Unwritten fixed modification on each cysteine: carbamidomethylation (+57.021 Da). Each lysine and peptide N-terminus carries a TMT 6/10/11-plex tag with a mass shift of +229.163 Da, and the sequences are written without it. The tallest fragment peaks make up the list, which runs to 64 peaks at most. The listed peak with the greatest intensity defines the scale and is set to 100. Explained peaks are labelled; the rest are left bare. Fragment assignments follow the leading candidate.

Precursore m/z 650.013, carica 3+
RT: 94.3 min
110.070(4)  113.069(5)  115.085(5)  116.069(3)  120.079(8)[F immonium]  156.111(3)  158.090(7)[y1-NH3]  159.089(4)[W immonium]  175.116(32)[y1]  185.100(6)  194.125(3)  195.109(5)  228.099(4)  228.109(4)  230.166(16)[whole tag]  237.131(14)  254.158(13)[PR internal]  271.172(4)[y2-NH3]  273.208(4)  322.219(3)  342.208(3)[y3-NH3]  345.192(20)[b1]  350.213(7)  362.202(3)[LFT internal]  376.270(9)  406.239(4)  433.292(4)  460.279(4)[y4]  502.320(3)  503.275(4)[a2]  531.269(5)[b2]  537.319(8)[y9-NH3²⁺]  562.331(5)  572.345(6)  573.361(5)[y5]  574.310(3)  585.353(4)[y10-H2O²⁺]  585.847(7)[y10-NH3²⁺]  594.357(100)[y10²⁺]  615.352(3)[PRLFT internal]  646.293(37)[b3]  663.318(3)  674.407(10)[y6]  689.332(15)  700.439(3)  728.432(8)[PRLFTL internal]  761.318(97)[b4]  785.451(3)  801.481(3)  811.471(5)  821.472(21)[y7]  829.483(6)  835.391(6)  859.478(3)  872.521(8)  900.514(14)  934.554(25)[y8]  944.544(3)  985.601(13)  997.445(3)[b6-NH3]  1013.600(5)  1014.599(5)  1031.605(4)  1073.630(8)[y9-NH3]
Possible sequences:
- DWDDPRLFTLTALR (prob. 99%)
Molecular formula: C86[13C]4H139N22[15N]O25
Protein match: Glutamine--tRNA ligase (Qars1, Q8BML9)
Protein's organism: Mus musculus

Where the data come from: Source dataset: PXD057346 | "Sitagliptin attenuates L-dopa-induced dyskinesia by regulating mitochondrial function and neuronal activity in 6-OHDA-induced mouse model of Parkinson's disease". The analysed material came from Mus musculus. Sample conditions: run type: fraction series; material: striatum; mixed conditions: vehicle + L-dopa and sitagliptin + L-dopa; fraction: fraction 07. Protein cleavage by trypsin. The instrument in this experiment was Orbitrap Exploris 240; ions were fragmented by HCD.